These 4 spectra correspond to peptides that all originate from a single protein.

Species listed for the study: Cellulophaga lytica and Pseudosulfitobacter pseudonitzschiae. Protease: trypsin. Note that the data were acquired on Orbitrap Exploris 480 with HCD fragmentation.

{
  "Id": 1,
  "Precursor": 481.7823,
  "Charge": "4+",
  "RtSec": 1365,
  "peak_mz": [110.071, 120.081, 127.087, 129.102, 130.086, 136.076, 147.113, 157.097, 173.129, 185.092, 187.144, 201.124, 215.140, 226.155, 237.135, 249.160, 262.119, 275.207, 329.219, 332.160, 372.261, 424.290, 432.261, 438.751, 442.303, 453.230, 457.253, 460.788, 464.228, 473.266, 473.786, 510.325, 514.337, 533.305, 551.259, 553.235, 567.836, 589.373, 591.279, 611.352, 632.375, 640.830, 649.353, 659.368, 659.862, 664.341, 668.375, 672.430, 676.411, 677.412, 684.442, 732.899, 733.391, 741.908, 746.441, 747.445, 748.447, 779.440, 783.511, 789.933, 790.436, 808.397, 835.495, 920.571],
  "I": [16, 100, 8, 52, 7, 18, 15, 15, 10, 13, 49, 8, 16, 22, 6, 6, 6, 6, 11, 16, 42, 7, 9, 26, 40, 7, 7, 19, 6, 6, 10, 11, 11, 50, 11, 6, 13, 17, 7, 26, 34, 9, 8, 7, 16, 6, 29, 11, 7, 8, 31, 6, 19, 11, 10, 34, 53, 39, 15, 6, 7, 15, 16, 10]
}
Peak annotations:
147.113 y1 +K
275.207 y2 +K
372.261 y3 +P
514.337 y5 +AA
684.442 y7 +GL
783.511 y8 +V
920.571 y9 +H
460.788 y9²⁺
510.325 y10²⁺ +V
567.836 y11²⁺ +D
611.352 y12²⁺ +S
668.375 y13²⁺ +N
741.908 y14²⁺ +F
329.219 b3 +KTV
442.303 b4 +L
589.373 b5 +F
649.353 b12²⁺
129.102 y1-H2O
130.086 y1-NH3
249.160 y5-NH3²⁺
659.368 y13-H2O²⁺
659.862 y13-NH3²⁺
733.391 y14-NH3²⁺
789.933 y15-NH3²⁺
424.290 b4-H2O
732.899 b14-NH3²⁺
157.097 int VG
173.129 int TV-CO
201.124 int TV
226.155 int PK
237.135 int VH
262.119 int FN
110.071 immonium H
120.081 immonium F
790.436 y15-NH3²⁺+i
Candidate peptides:
1. KTVLFNSDVHVGLAAPKK: confident

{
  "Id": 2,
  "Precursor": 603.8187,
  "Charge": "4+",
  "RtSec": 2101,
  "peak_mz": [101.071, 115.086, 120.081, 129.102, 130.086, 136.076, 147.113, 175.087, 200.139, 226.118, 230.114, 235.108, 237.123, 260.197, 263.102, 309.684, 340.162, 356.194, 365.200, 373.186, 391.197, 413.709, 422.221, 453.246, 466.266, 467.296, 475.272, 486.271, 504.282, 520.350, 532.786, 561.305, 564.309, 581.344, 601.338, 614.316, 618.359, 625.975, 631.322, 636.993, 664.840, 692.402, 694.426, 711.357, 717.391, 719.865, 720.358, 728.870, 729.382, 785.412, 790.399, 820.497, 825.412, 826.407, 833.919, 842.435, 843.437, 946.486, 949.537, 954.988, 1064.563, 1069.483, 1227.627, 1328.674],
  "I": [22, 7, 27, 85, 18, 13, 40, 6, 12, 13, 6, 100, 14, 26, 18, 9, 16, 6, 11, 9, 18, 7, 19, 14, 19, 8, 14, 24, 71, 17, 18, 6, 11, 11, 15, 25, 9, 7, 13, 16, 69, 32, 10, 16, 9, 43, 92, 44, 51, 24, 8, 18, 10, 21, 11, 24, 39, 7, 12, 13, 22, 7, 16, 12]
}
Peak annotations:
147.113 y1 +K
260.197 y2 +I
520.350 y4 +FL
692.402 y6 +GD
820.497 y7 +K
949.537 y8 +E
475.272 y8²⁺
1064.563 y9 +D
532.786 y9²⁺
1227.627 y10 +Y
614.316 y10²⁺
1328.674 y11 +T
664.840 y11²⁺
728.870 y12²⁺ +Q
785.412 y13²⁺ +L
842.435 y14²⁺ +N
954.988 y16²⁺ +PQ
636.993 y16³⁺
717.391 y18³⁺ +KL
263.102 b2 +DF
391.197 b3 +K
504.282 b4 +L
601.338 b5 +P
365.200 b6²⁺ +Q
843.437 b7 +N
422.221 b7²⁺
129.102 y1-H2O
130.086 y1-NH3
466.266 y8-H2O²⁺
719.865 y12-H2O²⁺
720.358 y12-NH3²⁺
833.919 y14-NH3²⁺
373.186 b3-H2O
486.271 b4-H2O
356.194 b6-H2O²⁺
826.407 b7-NH3
413.709 b7-NH3²⁺
235.108 a2
226.118 int PQ
230.114 int QT
340.162 int PQN
453.246 int LPQN
467.296 int KLPQ
101.071 immonium Q
120.081 immonium F
136.076 immonium Y
Candidate peptides:
1. DFKLPQNLQTYDEKGDFLIK: confident

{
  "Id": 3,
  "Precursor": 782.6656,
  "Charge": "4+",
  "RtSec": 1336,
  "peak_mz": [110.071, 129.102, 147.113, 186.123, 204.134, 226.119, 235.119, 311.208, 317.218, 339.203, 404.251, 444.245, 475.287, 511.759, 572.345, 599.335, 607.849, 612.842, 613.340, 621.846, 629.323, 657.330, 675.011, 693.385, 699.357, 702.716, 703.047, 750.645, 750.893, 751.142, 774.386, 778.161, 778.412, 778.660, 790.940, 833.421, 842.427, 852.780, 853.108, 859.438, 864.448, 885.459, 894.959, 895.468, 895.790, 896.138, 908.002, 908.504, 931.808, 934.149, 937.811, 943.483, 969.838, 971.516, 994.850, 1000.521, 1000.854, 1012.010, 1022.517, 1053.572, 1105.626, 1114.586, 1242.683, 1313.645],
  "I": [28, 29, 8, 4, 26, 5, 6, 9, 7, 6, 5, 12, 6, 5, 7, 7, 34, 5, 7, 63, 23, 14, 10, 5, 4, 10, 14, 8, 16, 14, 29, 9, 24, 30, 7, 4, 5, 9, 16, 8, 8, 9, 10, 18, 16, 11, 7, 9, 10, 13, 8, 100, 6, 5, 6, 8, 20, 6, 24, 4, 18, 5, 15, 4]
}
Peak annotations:
147.113 y1 +K
204.134 y2 +G
317.218 y3 +I
404.251 y4 +S
475.287 y5 +A
1022.517 y10
511.759 y10²⁺
1313.645 y13 +GPH
657.330 y13²⁺
774.386 y15²⁺ +PH
859.438 y17²⁺ +GI
894.959 y18²⁺ +A
943.483 y19²⁺ +P
629.323 y19³⁺
1012.010 y20²⁺ +H
675.011 y20³⁺
852.780 y25³⁺
895.468 y26³⁺ +K
971.516 y28³⁺ +ID
1000.521 y29³⁺ +S
750.645 y29⁴⁺
444.245 b4
572.345 b5 +K
1105.626 b10
1242.683 b11 +H
621.846 b11²⁺
790.940 b15²⁺
908.002 b17²⁺ +PH
1053.572 b20²⁺ +GPH
702.716 b20³⁺
937.811 b27³⁺
129.102 y1-H2O
186.123 y2-H2O
311.208 b3-H2O
612.842 b11-H2O²⁺
613.340 b11-NH3²⁺
778.161 parent-H2O⁴⁺
778.412 parent-NH3⁴⁺
226.119 int PAG
235.119 int HP
339.203 int PAGI
110.071 immonium H
703.047 b20³⁺+i
750.893 y29⁴⁺+i
751.142 y29⁴⁺+2i
778.660 parent-NH3⁴⁺+i
853.108 y25³⁺+i
908.504 b17²⁺+i
1000.854 y29³⁺+i
Candidate peptides:
1. KSIDKGYISLHPAGIPHGPHPGTYEASIGK: confident

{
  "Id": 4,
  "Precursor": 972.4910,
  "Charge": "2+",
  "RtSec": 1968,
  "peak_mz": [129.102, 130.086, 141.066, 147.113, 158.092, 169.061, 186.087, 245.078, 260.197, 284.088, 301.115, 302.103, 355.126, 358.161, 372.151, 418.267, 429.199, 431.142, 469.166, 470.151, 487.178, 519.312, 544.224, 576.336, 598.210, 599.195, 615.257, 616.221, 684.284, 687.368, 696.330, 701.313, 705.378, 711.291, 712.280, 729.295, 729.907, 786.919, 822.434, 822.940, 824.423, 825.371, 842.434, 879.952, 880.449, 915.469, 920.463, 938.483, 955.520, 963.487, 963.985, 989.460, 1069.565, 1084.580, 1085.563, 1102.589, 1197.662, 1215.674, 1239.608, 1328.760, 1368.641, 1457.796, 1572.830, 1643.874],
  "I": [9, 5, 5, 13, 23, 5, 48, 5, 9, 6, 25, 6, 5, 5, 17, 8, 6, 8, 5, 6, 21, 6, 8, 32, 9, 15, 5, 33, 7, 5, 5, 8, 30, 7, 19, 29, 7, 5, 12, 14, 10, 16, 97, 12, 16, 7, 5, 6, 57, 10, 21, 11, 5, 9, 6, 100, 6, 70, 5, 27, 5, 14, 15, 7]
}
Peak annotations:
147.113 y1 +K
260.197 y2 +L
418.267 y4 +GT
519.312 y5 +T
576.336 y6 +G
705.378 y7 +E
842.434 y8 +H
955.520 y9 +I
1102.589 y10 +F
1215.674 y11 +L
1328.760 y12 +L
1457.796 y13 +E
1572.830 y14 +D
786.919 y14²⁺
1643.874 y15 +A
822.434 y15²⁺
879.952 y16²⁺ +D
915.469 y17²⁺ +A
186.087 b2 +NA
301.115 b3 +D
372.151 b4 +A
487.178 b5 +D
616.221 b6 +E
989.460 b9 +LLF
1239.608 b11 +IH
1368.641 b12 +E
129.102 y1-H2O
130.086 y1-NH3
687.368 y7-H2O
824.423 y8-H2O
1084.580 y10-H2O
1085.563 y10-NH3
1197.662 y11-H2O
169.061 b2-NH3
284.088 b3-NH3
355.126 b4-NH3
469.166 b5-H2O
470.151 b5-NH3
598.210 b6-H2O
599.195 b6-NH3
711.291 b7-H2O
712.280 b7-NH3
825.371 b8-NH3
158.092 a2
963.487 parent-H2O²⁺
963.985 parent-NH3²⁺
245.078 int DE
358.161 int DEL
429.199 int ADEL
431.142 int DADE
822.940 y15²⁺+i
880.449 y16²⁺+i
Candidate peptides:
1. NADADELLFIHEGTGTLK: confident

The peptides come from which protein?
Homogentisate 12-dioxygenase (Celly_0865, F0RD10, Cellulophaga lytica).

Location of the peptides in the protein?
KTVLFNSDVHVGLAAPKK (92-109), NADADELLFIHEGTGTLK (118-135), DFKLPQNLQTYDEKGDFLIK (200-219), KSIDKGYISLHPAGIPHGPHPGTYEASIGK (320-349).

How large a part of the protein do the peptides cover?
The covered part amounts to 86 of 385 residues (22%).